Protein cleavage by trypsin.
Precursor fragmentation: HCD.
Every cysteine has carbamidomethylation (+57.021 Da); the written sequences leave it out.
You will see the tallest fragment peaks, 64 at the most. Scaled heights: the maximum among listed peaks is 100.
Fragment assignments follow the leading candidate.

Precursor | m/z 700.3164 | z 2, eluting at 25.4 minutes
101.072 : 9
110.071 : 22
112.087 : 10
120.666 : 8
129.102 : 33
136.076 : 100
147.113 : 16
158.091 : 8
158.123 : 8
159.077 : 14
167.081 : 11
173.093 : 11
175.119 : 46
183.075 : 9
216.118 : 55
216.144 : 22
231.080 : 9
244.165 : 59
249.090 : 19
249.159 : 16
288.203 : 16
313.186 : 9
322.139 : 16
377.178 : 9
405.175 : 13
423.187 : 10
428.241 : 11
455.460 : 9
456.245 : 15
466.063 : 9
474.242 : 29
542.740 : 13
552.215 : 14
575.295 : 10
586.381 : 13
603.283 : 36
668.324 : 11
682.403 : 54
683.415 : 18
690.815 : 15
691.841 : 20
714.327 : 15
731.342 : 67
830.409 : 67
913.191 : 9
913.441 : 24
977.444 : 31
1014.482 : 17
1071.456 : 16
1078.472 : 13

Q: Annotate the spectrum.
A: 175.12 y1 +R; 474.24 y4 +NGQ; 603.28 y5 +E; 731.34 y6 +Q; 830.41 y7 +V; 977.44 y8 +M[Oxidation]; 159.08 b2 +TG; 322.14 b3 +Y; 423.19 b4 +T; 158.09 y1-NH3; 405.18 b4-H2O; 552.22 b5-H2O; 231.08 internal TM[Oxidation]-H2O; 249.09 internal TM[Oxidation]; 101.07 immonium Q; 112.09 immonium R-NH3; 136.08 immonium Y

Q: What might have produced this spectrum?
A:
* TGYTM[Oxidation]VQENGQR (99%)